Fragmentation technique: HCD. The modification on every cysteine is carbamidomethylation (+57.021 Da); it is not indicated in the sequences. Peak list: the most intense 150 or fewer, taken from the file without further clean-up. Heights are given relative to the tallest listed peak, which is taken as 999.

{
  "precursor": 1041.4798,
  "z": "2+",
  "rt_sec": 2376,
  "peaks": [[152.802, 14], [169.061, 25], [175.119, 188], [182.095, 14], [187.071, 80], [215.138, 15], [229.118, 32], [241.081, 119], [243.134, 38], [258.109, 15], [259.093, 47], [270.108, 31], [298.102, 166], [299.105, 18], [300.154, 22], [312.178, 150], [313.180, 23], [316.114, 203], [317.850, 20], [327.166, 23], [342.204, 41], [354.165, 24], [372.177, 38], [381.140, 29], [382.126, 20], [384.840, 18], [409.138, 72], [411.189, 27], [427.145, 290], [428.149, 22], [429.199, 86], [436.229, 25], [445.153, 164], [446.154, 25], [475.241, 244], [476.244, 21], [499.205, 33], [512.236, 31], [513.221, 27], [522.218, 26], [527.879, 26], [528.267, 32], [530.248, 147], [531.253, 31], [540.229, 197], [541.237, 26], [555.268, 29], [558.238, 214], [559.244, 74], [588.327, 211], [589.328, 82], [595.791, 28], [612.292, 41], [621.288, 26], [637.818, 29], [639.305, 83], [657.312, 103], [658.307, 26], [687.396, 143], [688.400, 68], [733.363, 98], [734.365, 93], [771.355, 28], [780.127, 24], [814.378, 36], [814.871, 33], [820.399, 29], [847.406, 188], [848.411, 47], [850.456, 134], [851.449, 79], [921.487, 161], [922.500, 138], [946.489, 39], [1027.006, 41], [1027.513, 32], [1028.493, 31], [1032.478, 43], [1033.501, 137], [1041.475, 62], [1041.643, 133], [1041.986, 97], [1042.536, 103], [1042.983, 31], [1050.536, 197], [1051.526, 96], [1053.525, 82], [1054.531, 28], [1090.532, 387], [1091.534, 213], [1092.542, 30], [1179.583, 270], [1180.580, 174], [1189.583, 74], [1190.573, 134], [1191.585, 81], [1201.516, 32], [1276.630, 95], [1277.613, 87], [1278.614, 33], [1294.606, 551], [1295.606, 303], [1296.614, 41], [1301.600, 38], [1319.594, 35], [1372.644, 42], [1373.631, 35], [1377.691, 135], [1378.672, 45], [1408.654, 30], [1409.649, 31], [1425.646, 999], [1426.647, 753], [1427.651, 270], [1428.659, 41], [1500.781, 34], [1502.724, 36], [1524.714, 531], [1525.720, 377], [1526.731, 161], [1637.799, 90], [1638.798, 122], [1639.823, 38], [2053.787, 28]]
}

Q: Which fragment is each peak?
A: 175.119 -> y1 +R; 312.178 -> y2 +H; 475.241 -> y3 +Y; 588.327 -> y4 +L; 687.396 -> y5 +V; 850.456 -> y6 +Y; 921.487 -> y7 +A; 1050.536 -> y8 +E; 1179.583 -> y9 +E; 1294.606 -> y10 +D; 1425.646 -> y11 +M; 1524.714 -> y12 +V; 1637.799 -> y13 +L; 187.071 -> b2 +EG; 316.114 -> b3 +E; 445.153 -> b4 +E; 558.238 -> b5 +L; 657.312 -> b6 +V; 1033.501 -> y8-NH3; 169.061 -> b2-H2O; 298.102 -> b3-H2O; 427.145 -> b4-H2O; 540.229 -> b5-H2O; 530.248 -> a5; 1032.478 -> precursor-H2O(2+); 1041.475 -> precursor(2+); 215.138 -> internal EL-CO; 241.081 -> internal EE-H2O; 243.134 -> internal EL; 259.093 -> internal EE; 342.204 -> internal ELV; 354.165 -> internal EEL-H2O; 372.177 -> internal EEL; 429.199 -> internal GEEL; 299.105 -> b3-H2O M+1; 313.180 -> y2 M+1; 428.149 -> b4-H2O M+1; 446.154 -> b4 M+1; 476.244 -> y3 M+1; 531.253 -> a5 M+1; 541.237 -> b5-H2O M+1; 559.244 -> b5 M+1; 589.328 -> y4 M+1; 688.400 -> y5 M+1; 1041.986 -> precursor(2+) M+1; 1180.580 -> y9 M+1; 1295.606 -> y10 M+1; 1296.614 -> y10 M+2; 1426.647 -> y11 M+1; 1427.651 -> y11 M+2; 1428.659 -> y11 M+3; 1525.720 -> y12 M+1; 1526.731 -> y12 M+2; 1638.798 -> y13 M+1

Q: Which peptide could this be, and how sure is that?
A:
  EGEELVMDEEAYVLYHR [99%]